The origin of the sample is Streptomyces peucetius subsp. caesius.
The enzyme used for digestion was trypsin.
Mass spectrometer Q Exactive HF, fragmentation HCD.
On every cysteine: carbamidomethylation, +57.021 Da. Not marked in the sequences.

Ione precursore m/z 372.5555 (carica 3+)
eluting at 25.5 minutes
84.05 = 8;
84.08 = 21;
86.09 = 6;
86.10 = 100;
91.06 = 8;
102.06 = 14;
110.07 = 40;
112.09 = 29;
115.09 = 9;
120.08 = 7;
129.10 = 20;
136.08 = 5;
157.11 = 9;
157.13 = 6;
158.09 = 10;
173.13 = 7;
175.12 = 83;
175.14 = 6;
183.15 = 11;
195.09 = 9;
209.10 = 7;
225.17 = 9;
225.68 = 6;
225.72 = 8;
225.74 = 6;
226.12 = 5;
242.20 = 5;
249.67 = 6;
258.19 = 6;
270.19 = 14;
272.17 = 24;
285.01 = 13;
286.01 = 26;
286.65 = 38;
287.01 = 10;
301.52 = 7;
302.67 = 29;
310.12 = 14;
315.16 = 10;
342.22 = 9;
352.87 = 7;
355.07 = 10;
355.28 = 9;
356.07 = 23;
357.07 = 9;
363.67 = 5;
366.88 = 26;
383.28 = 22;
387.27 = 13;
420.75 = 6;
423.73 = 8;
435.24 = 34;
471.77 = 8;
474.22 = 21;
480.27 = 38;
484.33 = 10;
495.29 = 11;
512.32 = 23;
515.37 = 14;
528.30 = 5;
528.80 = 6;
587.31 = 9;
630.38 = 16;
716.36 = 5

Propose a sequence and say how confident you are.
RLIELCRR (secure, 99%)

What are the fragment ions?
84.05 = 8 Imm-E-H2O;
84.08 = 21 ?;
86.09 = 6 ?;
86.10 = 100 Imm-L/I;
91.06 = 8 ?;
102.06 = 14 Imm-E;
110.07 = 40 ?;
112.09 = 29 Imm-R-NH3;
115.09 = 9 ?;
120.08 = 7 ?;
129.10 = 20 ?;
136.08 = 5 ?;
157.11 = 9 y1-H2O;
157.13 = 6 ?;
158.09 = 10 y1-NH3;
173.13 = 7 ?;
175.12 = 83 y1;
175.14 = 6 ?;
183.15 = 11 ?;
195.09 = 9 ?;
209.10 = 7 ?;
225.17 = 9 ?;
225.68 = 6 ?;
225.72 = 8 ?;
225.74 = 6 ?;
226.12 = 5 ?;
242.20 = 5 a2;
249.67 = 6 ?;
258.19 = 6 ?;
270.19 = 14 b2;
272.17 = 24 ?;
285.01 = 13 ?;
286.01 = 26 ?;
286.65 = 38 ?;
287.01 = 10 ?;
301.52 = 7 ?;
302.67 = 29 y4(2+);
310.12 = 14 ?;
315.16 = 10 ?;
342.22 = 9 ?;
352.87 = 7 ?;
355.07 = 10 ?;
355.28 = 9 a3;
356.07 = 23 ?;
357.07 = 9 ?;
363.67 = 5 ?;
366.88 = 26 p-NH3(3+);
383.28 = 22 b3;
387.27 = 13 ?;
420.75 = 6 ?;
423.73 = 8 y6(2+);
435.24 = 34 ?;
471.77 = 8 y7-NH3(2+);
474.22 = 21 y3-NH3;
480.27 = 38 y7(2+);
484.33 = 10 a4;
495.29 = 11 b4-NH3;
512.32 = 23 b4;
515.37 = 14 ?;
528.30 = 5 ?;
528.80 = 6 ?;
587.31 = 9 y4-NH3;
630.38 = 16 ?;
716.36 = 5 y5-NH3

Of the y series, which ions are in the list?
y1, y4, y6 and y7.

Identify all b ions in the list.
b2, b3 and b4.

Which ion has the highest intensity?
It is Imm-L/I at m/z 86.10: the immonium ion of leucine or isoleucine.